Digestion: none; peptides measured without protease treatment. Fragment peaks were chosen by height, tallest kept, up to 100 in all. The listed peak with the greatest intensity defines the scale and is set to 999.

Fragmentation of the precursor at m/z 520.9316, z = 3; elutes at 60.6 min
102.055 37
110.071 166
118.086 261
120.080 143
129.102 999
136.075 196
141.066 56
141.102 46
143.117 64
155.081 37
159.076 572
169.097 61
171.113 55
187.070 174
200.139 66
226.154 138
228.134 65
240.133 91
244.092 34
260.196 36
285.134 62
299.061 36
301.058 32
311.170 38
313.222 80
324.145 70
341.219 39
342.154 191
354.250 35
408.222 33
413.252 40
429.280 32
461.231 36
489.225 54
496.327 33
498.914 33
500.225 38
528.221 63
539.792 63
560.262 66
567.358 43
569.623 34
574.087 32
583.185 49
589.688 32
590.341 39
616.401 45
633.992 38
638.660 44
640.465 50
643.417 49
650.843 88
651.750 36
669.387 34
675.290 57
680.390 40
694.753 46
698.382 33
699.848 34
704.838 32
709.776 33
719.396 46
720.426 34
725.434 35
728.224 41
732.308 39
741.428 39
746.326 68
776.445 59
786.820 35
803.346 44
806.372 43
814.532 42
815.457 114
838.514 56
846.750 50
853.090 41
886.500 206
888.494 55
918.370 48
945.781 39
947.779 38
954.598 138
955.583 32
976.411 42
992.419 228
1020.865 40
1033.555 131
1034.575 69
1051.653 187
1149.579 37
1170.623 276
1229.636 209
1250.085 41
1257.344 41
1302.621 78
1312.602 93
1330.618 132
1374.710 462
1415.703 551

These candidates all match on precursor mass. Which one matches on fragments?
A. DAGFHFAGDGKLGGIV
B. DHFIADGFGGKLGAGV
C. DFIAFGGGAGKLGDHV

A
For the b and y ions, the match counts are 15 for A, 1 for B and 1 for C.

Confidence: very strong, 99%
Labelled peaks:
110.071 → imm. H
118.086 → y1
120.080 → imm. F
159.076 → a2
187.070 → b2
228.134 → int LGG
244.092 → b3
341.219 → int LGGI
342.154 → int GFH
489.225 → int GFHF
500.225 → a5
528.221 → b5
643.417 → y7
650.843 → y13-NH3++
675.290 → b6
746.326 → b7
803.346 → b8
815.457 → y9
886.500 → y10
918.370 → b9
1033.555 → y11
1170.623 → y12
1302.621 → a14
1312.602 → b14-H2O
1330.618 → b14
1374.710 → y14